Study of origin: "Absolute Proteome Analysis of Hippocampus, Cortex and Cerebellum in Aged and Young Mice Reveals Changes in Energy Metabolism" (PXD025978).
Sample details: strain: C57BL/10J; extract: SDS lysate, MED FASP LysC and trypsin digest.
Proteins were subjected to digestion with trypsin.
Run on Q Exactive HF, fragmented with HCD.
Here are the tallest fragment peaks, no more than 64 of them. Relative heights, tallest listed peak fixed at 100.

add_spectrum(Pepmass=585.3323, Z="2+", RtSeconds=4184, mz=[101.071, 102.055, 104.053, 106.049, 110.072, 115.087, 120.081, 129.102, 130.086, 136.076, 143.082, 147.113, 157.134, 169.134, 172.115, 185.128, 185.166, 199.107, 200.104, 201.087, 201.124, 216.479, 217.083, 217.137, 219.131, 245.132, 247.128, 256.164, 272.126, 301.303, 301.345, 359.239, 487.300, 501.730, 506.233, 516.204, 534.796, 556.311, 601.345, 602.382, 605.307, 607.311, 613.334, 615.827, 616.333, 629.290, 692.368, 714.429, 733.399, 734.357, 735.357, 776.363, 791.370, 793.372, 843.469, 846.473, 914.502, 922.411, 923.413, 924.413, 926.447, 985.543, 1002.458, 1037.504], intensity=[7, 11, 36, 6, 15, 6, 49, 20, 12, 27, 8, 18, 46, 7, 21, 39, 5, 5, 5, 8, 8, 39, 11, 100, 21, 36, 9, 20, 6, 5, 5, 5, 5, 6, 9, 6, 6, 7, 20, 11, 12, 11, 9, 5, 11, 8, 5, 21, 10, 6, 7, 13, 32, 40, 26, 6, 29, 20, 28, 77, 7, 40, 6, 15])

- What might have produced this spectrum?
  ALAAELNQLRA
ID confidence: 0.90

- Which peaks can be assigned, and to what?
  a2 (157.134); y9 (985.543); b2 (185.128); y8 (914.502); y7 (843.469); y6 (714.429); y5 (601.345); b3 (256.164); imm(E) (102.055); imm(Q) (101.071); internal AAE (272.126); y4 (487.300); y3 (359.239)

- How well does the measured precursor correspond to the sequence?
  The calculated m/z comes out at 585.3355, for an error of -5.4 ppm.